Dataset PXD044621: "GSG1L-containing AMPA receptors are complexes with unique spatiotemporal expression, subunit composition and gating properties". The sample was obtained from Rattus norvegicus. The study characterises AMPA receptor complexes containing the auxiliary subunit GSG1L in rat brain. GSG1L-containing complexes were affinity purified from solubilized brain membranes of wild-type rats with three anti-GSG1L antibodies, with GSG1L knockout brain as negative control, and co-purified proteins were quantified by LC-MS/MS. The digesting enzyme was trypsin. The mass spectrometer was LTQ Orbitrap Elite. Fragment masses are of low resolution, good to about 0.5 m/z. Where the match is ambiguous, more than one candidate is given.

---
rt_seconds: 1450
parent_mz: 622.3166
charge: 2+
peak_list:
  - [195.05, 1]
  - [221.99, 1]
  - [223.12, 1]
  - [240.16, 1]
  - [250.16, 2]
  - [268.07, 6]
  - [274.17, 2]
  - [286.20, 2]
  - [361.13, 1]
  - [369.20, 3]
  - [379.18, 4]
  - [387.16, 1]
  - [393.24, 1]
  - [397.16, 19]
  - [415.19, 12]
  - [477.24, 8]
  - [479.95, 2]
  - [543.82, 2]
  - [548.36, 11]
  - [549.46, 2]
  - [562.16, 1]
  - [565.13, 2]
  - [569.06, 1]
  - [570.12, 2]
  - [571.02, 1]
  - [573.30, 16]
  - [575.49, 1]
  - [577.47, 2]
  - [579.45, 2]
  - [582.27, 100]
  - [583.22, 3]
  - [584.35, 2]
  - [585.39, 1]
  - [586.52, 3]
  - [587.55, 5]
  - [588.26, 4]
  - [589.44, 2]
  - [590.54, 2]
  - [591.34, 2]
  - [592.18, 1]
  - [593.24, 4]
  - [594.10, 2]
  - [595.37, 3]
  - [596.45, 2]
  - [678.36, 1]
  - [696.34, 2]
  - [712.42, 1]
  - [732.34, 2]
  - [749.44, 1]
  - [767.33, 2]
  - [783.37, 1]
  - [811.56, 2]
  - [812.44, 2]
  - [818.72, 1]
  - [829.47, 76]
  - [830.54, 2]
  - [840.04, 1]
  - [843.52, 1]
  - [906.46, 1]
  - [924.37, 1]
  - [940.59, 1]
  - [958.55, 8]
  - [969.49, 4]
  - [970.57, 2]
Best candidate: (+27.99)-EKEPIAASTNR
Match probability: 0.80
Next best: none close
Fragment matches: b2-H2O 268.07, b3-H2O 397.16, b3 415.19, y4 477.24, y10 2+ 543.82, y5 548.36, y5 M+1 549.46, y7 732.34, y8 829.47, y8 M+1 830.54, y9 958.55